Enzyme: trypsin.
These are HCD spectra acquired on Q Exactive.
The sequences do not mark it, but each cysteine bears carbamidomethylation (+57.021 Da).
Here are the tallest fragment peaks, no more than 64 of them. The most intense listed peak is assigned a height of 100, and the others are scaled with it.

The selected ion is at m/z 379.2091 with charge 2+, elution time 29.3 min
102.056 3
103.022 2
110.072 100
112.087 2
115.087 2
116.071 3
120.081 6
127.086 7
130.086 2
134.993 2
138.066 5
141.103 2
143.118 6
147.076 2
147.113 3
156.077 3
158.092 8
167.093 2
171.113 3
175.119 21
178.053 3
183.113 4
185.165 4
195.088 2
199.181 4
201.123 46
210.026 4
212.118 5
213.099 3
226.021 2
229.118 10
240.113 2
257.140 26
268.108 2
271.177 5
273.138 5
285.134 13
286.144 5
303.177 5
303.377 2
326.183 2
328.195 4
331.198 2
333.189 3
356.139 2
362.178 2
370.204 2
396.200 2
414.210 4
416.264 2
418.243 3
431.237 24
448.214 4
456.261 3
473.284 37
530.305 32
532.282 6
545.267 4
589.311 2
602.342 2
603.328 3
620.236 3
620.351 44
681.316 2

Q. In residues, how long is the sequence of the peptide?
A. Length: 7 residues.

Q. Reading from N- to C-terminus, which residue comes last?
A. It is arginine (R).

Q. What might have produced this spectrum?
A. HFGAGLR [98%]

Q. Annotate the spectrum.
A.
- H immonium, 110.072
- R-NH3 immonium, 112.087
- F immonium, 120.081
- int GL-CO, 143.118
- y1-NH3, 158.092
- int GL, 171.113
- y1, 175.119
- a2, 257.140
- y2-NH3, 271.177
- b2, 285.134
- y3-NH3, 328.195
- precursor-H2O++, 370.204
- y4, 416.264
- y5-NH3, 456.261
- y5, 473.284
- y6-NH3, 603.328
- y6, 620.351

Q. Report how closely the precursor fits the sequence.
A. Error in ppm: +0.7 (calculated m/z 379.2088).